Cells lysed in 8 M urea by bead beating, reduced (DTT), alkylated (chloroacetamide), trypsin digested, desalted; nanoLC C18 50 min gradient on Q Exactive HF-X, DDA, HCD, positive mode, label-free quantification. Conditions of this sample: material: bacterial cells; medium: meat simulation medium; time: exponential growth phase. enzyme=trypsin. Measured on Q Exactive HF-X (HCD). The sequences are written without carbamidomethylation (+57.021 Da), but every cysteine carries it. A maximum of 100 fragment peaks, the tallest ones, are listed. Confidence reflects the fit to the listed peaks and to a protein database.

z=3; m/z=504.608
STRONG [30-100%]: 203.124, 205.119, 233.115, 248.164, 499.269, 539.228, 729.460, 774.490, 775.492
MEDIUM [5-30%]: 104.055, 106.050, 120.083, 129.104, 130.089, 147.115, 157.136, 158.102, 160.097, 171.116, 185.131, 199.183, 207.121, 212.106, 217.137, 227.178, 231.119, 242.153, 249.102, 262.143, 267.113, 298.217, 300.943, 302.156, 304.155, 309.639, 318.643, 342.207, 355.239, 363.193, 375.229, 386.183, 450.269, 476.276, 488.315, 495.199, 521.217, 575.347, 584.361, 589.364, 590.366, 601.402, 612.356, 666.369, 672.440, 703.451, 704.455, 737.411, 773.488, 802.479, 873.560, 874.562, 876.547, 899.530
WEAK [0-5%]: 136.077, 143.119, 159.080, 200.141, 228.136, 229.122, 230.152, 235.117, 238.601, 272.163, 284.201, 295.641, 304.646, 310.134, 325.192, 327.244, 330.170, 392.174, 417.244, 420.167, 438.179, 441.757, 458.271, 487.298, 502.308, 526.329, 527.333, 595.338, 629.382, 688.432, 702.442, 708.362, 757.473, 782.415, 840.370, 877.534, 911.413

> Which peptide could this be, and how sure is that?
- EHGNTPFGALLIDK [0.99]

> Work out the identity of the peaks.
y7 = 729.460; b5 = 539.228; b5-18 = 521.217; Imm-F = 120.083; y1 = 147.115; y2 = 262.143; y1-18 = 129.104; y3 = 375.229; y4 = 488.315; y5 = 601.402; b6-18(2+) = 309.639; b2-18 = 249.102; y1-17 = 130.089; b2 = 267.113; b6(2+) = 318.643; y6 = 672.440; b4 = 438.179; y9(2+) = 487.298; b4-18 = 420.167; b6-17(2+) = 310.134; b9 = 911.413; b8 = 840.370
Further peaks fit a co-eluting peptide: RNDLIPNLVETVK [z=3] - b3 = 386.183; y4 = 476.276; b4 = 499.269; y5 = 575.347; b5 = 612.356; y6 = 688.432; y7 = 802.479; y8 = 899.530